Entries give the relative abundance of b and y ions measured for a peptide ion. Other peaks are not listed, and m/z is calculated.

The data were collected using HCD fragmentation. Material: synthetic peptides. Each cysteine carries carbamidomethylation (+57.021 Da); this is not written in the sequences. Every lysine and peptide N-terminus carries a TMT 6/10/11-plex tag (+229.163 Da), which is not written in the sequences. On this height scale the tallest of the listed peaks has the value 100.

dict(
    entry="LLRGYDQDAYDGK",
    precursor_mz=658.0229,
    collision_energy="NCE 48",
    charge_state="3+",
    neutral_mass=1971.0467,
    x=np.array([306.723, 335.234, 343.254, 376.276, 416.766, 433.297, 456.338, 474.279, 538.309, 548.324, 595.822, 612.439, 711.387, 782.425, 947.551, 1190.637]),
    rel=np.array([16, 7, 88, 25, 4, 100, 40, 64, 6, 38, 34, 4, 12, 10, 15, 10]),
    label=["b3++", "b4++", "b1", "y1", "b5++", "y2", "b2", "b6++", "b7++", "y3", "b8++", "b3", "y4", "y5", "b6", "b8"]
)

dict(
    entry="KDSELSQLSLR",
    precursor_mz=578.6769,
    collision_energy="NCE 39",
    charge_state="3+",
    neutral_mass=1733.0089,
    x=np.array([175.119, 288.203, 294.218, 351.731, 375.235, 395.247, 459.768, 488.319, 516.310, 559.827, 616.378, 623.856, 680.398, 702.455, 703.410, 723.914, 780.456, 816.494, 918.530, 945.536, 1032.568, 1118.646, 1147.595]),
    rel=np.array([63, 7, 7, 100, 10, 11, 53, 10, 29, 31, 7, 54, 14, 2, 17, 10, 11, 12, 2, 4, 20, 2, 5]),
    label=["y1", "y2", "b1++", "b2++", "y3", "b3++", "b4++", "y4", "b5++", "b6++", "y5", "b7++", "b8++", "b2", "y6", "b9++", "b10++", "y7", "b4", "y8", "y9", "b6", "y10"]
)

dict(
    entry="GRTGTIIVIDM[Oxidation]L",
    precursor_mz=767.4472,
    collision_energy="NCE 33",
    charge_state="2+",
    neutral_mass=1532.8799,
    x=np.array([279.137, 394.164, 408.250, 464.793, 507.248, 514.327, 570.869, 606.317, 628.382, 701.900, 702.410, 815.494, 928.578, 1027.646, 1140.730, 1255.757]),
    rel=np.array([9, 7, 3, 12, 3, 33, 22, 1, 100, 21, 12, 3, 6, 10, 12, 5]),
    label=["y2", "y3", "b6++", "b7++", "y4", "b8++", "b9++", "y5", "b10++", "b11++", "b5", "b6", "b7", "b8", "b9", "b10"]
)